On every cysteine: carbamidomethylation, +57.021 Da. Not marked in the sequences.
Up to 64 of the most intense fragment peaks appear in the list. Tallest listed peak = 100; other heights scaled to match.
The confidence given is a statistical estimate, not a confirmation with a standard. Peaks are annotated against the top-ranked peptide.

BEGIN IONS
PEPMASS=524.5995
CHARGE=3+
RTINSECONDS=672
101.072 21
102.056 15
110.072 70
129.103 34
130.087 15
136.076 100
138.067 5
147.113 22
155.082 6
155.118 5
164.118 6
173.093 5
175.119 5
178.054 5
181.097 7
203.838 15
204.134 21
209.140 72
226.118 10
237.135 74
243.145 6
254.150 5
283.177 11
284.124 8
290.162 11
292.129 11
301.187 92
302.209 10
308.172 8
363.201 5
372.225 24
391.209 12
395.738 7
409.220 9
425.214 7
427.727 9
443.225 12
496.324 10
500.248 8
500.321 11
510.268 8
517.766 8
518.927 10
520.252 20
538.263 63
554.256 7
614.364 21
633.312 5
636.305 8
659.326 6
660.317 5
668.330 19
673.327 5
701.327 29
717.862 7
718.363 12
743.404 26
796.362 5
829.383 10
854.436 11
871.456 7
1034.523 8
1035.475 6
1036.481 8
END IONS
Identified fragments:
- imm(Q), 101.072
- imm(E), 102.056
- imm(H), 110.072
- y1-H2O, 129.103
- y1-NH3, 130.087
- imm(Y), 136.076
- y1, 147.113
- internal PG, 155.082
- internal AT, 173.093
- y2, 204.134
- a2, 209.140
- internal APG, 226.118
- b2, 237.135
- internal NK, 243.145
- y3-H2O, 283.177
- b3-H2O, 290.162
- internal YQ, 292.129
- y3, 301.187
- b3, 308.172
- y7-H2O 2+, 363.201
- y4, 372.225
- b4-H2O, 391.209
- b4, 409.220
- internal ENKA, 443.225
- internal QENK, 500.248
- y5, 500.321
- a5, 510.268
- y9 2+, 517.766
- parent-NH3 3+, 518.927
- b5-H2O, 520.252
- b5, 538.263
- y6, 614.364
- b11 2+, 636.305
- y12-H2O 2+, 659.326
- y12 2+, 668.330
- a6, 673.327
- b6, 701.327
- y13 2+, 717.862
- y7, 743.404
- b7, 829.383
- y8-NH3, 854.436
- y8, 871.456
- y9, 1034.523
Suggested sequence: HVATEYQENKAPGK
Estimated confidence: secure, 99%
Modified residues: none
Chemical formula: C68H106N20O23
Precursor error: +1.7 ppm
Explained intensity: 86%
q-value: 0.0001
Measured neutral mass: 1570.777 Da
Residues whose order the peaks leave open: none

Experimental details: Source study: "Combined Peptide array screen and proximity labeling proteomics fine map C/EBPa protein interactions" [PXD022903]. The sample was obtained from Homo sapiens. Conditions of this sample: strain: NB4; material: cells; extract: neutravidin pulldown of biotinylated proteins; method: BioID, label-free DDA, Q Exactive HF-X. Protein digestion was performed with trypsin. Fragmentation technique: HCD.